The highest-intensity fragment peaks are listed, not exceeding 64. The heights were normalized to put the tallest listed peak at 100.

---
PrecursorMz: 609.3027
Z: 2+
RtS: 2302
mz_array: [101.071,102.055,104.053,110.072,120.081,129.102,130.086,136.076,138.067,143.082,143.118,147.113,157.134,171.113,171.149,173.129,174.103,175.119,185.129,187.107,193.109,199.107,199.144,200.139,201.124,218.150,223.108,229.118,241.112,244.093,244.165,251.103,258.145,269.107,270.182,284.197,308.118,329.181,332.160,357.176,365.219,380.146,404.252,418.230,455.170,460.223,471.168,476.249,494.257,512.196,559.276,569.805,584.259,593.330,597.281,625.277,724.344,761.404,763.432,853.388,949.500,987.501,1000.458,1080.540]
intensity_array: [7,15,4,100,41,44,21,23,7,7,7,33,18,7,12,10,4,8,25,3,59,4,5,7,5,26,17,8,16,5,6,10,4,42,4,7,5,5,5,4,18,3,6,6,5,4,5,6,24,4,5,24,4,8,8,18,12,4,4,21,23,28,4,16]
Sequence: HMGEGIVEFAK
ID confidence: 99%
Modifications: none | Formula: C54H84N14O16S | Calculated monoisotopic mass: 1216.5910 Da | Explained intensity: 63% | Cleavages seen: 9 of 10 | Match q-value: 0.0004
Annotation:
ion	m/z
imm. E	102.055
imm. M	104.053
imm. H	110.072
imm. F	120.081
y1-H2O	129.102
y1-NH3	130.086
int(GI-CO)	143.118
y1	147.113
int(GI)	171.113
y2-H2O	200.139
y2-NH3	201.124
y2	218.150
int(VE)	229.118
a2	241.112
int(GEG)	244.093
b2	269.107
int(GIV)	270.182
b3-H2O	308.118
int(GEGI)	357.176
y3	365.219
b4	455.170
y4-H2O	476.249
y4	494.257
b5	512.196
y5	593.330
a6	597.281
b6	625.277
b7	724.344
y7	763.432
b8	853.388
y9	949.500
b9	1000.458
y10	1080.540

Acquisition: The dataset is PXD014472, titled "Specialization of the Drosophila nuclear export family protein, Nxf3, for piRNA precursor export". Material from Drosophila melanogaster was analysed. The study asks how piRNA precursors from dual-strand clusters in Drosophila ovaries are exported from the nucleus, and identifies Bootlegger and Nxf3 as required factors. Nxf3 was immunoprecipitated from wild-type ovaries and its co-purifying proteins were identified by mass spectrometry. Sample conditions: strain: w1118; material: ovary; genotype: wild type (control); time: 3-5 days old; treatment: Nxf3 immunoprecipitation; extract: anti-Nxf3 immunoprecipitate, on-bead trypsin digest. The digesting enzyme was trypsin. Note that the data were acquired on Q Exactive HF with HCD fragmentation.